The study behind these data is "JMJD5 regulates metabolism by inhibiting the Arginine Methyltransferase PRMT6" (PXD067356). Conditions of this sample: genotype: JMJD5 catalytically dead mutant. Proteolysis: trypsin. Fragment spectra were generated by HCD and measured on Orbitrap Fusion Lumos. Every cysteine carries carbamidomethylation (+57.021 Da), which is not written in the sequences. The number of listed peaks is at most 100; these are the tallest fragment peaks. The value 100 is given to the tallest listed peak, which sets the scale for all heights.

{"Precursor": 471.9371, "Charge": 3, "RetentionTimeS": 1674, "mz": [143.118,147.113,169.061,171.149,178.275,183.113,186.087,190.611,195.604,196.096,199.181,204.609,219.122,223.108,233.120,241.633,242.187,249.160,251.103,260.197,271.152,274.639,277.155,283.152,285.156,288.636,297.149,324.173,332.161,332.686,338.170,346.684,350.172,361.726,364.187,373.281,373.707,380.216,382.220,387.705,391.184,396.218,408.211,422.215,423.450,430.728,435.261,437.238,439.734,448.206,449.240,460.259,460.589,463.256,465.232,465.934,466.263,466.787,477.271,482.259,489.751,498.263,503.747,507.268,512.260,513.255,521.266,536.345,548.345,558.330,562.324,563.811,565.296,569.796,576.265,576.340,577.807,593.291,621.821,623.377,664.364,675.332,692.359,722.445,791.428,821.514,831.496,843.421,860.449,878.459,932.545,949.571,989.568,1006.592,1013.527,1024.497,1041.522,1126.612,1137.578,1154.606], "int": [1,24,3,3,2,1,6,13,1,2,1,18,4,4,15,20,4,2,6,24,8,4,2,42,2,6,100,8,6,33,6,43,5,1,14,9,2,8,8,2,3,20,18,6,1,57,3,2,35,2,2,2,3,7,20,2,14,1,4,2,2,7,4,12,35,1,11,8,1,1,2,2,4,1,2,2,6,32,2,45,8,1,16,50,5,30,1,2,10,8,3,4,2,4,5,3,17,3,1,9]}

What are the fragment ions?
- 147.113: y_1 +K
- 260.197: y_2 +L
- 373.281: y_3 +L
- 536.345: y_4 +Y
- 623.377: y_5 +S
- 722.445: y_6 +V
- 361.726: y_6^2
- 821.514: y_7 +V
- 949.571: y_8 +Q
- 1006.592: y_9 +G
- 271.152: b_2 +RN
- 408.211: b_3 +H
- 204.609: b_3^2
- 465.232: b_4 +G
- 233.120: b_4^2
- 593.291: b_5 +Q
- 297.149: b_5^2
- 692.359: b_6 +V
- 346.684: b_6^2
- 791.428: b_7 +V
- 396.218: b_7^2
- 878.459: b_8 +S
- 439.734: b_8^2
- 1041.522: b_9 +Y
- 521.266: b_9^2
- 1154.606: b_10 +L
- 577.807: b_10^2
- 242.187: y_2-H2O
- 932.545: y_8-NH3
- 989.568: y_9-NH3
- 391.184: b_3-NH3
- 195.604: b_3-H2O^2
- 196.096: b_3-NH3^2
- 448.206: b_4-NH3
- 576.265: b_5-NH3
- 288.636: b_5-NH3^2
- 675.332: b_6-NH3
- 338.170: b_6-NH3^2
- 387.705: b_7-NH3^2
- 860.449: b_8-H2O
- 430.728: b_8-H2O^2
- 1024.497: b_9-NH3
- 512.260: b_9-H2O^2
- 1137.578: b_10-NH3
- 380.216: a_3
- 437.238: a_4
- 565.296: a_5
- 664.364: a_6
- 1013.527: a_9
- 1126.612: a_10
- 465.934: precursor-H2O^3
- 466.263: precursor-NH3^3
- 186.087: int(GQ)
- 223.108: int(SY-CO)
- 249.160: int(YL-CO)
- 251.103: int(SY)
- 277.155: int(YL)
- 285.156: int(GQV)
- 332.161: int(VSY-H2O)
- 350.172: int(VSY)
- 364.187: int(SYL)
- 422.215: int(HGQV)
- 449.240: int(VVSY)
- 463.256: int(VSYL)
- 477.271: int(SYLL)

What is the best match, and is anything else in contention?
{"RNHGQVVSYLLK": "99%"}

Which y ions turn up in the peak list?
y1, y2, y3, y4, y5, y6, y7, y8 and y9.

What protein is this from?
Ankyrin repeat domain-containing protein 40 (ANKRD40, Q6AI12, Homo sapiens), residues 54 to 65.

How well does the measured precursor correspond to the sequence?
Error +0.5 ppm vs. calculated m/z 471.9369.

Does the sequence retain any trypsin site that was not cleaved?
1 missed, following R1.